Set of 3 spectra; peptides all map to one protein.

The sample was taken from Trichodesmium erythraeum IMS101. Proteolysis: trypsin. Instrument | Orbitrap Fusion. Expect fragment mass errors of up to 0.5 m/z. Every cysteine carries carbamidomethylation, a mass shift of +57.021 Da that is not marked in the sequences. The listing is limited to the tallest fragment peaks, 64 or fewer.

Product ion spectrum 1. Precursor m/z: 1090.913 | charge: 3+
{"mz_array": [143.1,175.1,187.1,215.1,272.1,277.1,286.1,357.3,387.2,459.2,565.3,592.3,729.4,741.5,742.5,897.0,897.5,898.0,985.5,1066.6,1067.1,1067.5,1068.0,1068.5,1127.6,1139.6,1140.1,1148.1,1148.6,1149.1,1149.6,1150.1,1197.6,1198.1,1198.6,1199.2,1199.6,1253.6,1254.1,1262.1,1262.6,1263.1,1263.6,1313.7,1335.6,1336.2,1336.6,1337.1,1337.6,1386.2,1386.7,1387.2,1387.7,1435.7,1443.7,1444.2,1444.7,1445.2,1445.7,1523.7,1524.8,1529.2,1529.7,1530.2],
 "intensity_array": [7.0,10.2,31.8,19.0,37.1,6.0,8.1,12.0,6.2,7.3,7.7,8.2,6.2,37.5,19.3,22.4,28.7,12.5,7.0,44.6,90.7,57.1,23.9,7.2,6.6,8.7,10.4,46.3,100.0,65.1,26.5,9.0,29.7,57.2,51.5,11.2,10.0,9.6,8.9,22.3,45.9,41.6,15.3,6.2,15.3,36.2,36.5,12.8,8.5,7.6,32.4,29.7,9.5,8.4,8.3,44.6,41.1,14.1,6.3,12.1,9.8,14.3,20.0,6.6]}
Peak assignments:
| m/z | ion |
|---|---|
| 175.1 | y1+ |
| 187.1 | a2+ |
| 215.1 | b2+ |
| 272.1 | b3+ |
| 357.3 | a4+ |
| 741.5 | y6+ |
| 742.5 | y6+ isotope |
| 897.0 | y15++ |
| 985.5 | y8+ |
| 1067.1 | y18++ |
| 1139.6 | b10+ |
| 1148.6 | y19++ |
| 1198.1 | y20++ |
| 1253.6 | y21-NH3++ or y21-H2O++ |
| 1262.6 | y21++ |
| 1336.2 | y22++ |
| 1386.7 | y23++ |
| 1435.7 | b25++ |
| 1444.2 | y24++ |
| 1523.7 | y13+ |
| 1524.8 | y13+ isotope |
| 1529.2 | y26++ |
Proposed peptide: TLGIDTFEVYPLELRPNPTEEDVQIIIR
Certainty: 99%

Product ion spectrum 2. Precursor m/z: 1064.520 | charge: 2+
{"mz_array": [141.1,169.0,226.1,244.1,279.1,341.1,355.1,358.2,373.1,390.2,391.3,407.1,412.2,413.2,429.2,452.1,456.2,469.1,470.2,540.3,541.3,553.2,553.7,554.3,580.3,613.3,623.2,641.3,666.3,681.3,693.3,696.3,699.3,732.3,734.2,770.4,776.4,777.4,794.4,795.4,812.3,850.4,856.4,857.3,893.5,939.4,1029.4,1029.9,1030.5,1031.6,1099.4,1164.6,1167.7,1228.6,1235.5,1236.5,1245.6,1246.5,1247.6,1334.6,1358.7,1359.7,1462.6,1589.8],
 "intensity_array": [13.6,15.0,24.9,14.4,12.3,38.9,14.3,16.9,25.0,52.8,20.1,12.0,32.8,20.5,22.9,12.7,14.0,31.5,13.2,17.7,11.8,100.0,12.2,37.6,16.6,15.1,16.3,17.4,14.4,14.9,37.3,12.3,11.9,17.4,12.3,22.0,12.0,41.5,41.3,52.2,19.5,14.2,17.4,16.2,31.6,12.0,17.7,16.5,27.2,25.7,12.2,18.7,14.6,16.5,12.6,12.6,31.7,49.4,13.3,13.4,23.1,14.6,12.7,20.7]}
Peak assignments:
| m/z | ion |
|---|---|
| 141.1 | a2+ |
| 169.0 | b2+ |
| 279.1 | b3-H2O+ |
| 373.1 | y3-NH3+ |
| 390.2 | y3+ |
| 412.2 | b4+ |
| 540.3 | b5+ |
| 553.2 | y4+ |
| 580.3 | y9++ |
| 613.3 | a6+ |
| 623.2 | b6-H2O+ |
| 641.3 | b6+ |
| 666.3 | y5+ |
| 770.4 | b7+ |
| 776.4 | y6-H2O+ |
| 777.4 | y6-NH3+ |
| 794.4 | y6+ |
| 795.4 | y13++ |
| 893.5 | y7+ |
| 1030.5 | y8+ |
| 1228.6 | y10-NH3+ |
| 1235.5 | b11+ |
| 1245.6 | y10+ |
| 1334.6 | b12+ |
| 1358.7 | y11+ |
| 1359.7 | y11+ isotope |
| 1462.6 | b13+ |
Proposed peptide: APQDQTEISQHVQIYNEK
Certainty: 99%

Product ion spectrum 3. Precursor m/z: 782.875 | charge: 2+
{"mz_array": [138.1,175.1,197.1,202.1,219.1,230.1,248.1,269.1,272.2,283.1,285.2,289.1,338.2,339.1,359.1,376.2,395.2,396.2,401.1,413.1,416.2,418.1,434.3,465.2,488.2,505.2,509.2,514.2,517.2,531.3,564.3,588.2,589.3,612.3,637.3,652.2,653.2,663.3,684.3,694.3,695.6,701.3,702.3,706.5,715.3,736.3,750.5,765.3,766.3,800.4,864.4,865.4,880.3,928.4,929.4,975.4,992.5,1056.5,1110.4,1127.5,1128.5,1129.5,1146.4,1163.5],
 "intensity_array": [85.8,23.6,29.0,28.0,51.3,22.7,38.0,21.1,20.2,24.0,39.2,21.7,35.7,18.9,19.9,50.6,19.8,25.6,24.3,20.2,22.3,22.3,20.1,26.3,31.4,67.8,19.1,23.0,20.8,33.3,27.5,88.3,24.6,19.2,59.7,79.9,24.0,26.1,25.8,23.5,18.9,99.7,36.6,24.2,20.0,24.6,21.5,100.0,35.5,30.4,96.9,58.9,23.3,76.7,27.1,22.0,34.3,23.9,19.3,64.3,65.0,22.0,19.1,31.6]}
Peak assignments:
| m/z | ion |
|---|---|
| 175.1 | y1+ |
| 197.1 | a2+ |
| 272.2 | y2-NH3+ |
| 289.1 | y2+ |
| 338.2 | b3+ |
| 359.1 | y3-NH3+ |
| 376.2 | y3+ |
| 395.2 | b4+ |
| 505.2 | y4+ |
| 509.2 | b5+ |
| 637.3 | b6+ |
| 652.2 | y5+ |
| 653.2 | y5+ isotope |
| 765.3 | y6+ |
| 766.3 | y6+ isotope |
| 800.4 | b7+ |
| 928.4 | y7+ |
| 929.4 | y7+ isotope |
| 1056.5 | y8+ |
Proposed peptide: [Gln->pyro-Glu]-QILGNQYIM[Oxidation]ESNR
Certainty: 99%

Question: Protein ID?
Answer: Phycobilisome linker polypeptide (Tery_0999, Q117E7).

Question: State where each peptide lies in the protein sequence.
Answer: TLGIDTFEVYPLELRPNPTEEDVQIIIR (23-50), QILGNQYIMESNR (55-67), APQDQTEISQHVQIYNEK (120-137).

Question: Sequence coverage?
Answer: Residue count: 59 covered of 278 total (21%).